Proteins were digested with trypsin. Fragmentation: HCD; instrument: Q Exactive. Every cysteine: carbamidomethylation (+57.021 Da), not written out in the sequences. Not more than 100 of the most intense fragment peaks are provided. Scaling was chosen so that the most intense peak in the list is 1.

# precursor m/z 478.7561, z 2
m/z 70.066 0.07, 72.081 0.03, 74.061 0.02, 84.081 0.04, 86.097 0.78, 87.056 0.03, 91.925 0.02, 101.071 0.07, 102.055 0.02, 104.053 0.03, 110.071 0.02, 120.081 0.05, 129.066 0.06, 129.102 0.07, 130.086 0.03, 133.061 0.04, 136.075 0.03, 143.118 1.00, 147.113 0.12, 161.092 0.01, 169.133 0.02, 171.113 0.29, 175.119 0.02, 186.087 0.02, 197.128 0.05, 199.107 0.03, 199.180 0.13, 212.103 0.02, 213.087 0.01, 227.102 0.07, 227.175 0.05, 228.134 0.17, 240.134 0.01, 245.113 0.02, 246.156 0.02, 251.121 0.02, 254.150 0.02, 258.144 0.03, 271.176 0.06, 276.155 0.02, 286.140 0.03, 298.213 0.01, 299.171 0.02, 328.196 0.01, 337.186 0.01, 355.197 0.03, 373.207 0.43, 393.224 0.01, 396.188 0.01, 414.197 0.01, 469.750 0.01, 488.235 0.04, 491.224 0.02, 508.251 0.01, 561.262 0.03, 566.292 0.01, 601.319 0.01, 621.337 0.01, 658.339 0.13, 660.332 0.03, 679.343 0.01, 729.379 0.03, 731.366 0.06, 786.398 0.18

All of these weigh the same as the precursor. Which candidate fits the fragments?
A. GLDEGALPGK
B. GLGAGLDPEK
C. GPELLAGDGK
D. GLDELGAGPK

Best fit: B

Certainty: firm, 99%
Peaks accounted for:
70.066	imm P
84.081	imm K-NH3
86.097	imm L/I
101.071	internal GA-CO
102.055	imm E
129.066	internal GA
129.102	y1-H2O
130.086	y1-NH3
143.118	a2
147.113	y1
171.113	b2
186.087	internal GAG
199.107	internal PE-CO
213.087	internal DP
227.102	internal PE
228.134	b3
258.144	y2-H2O
271.176	a4
276.155	y2
286.140	internal GLD
299.171	b4
355.197	y3-H2O
373.207	y3
469.750	precursor-H2O 2+
488.235	y4
566.292	b7-H2O
601.319	y5
658.339	y6
729.379	y7
786.398	y8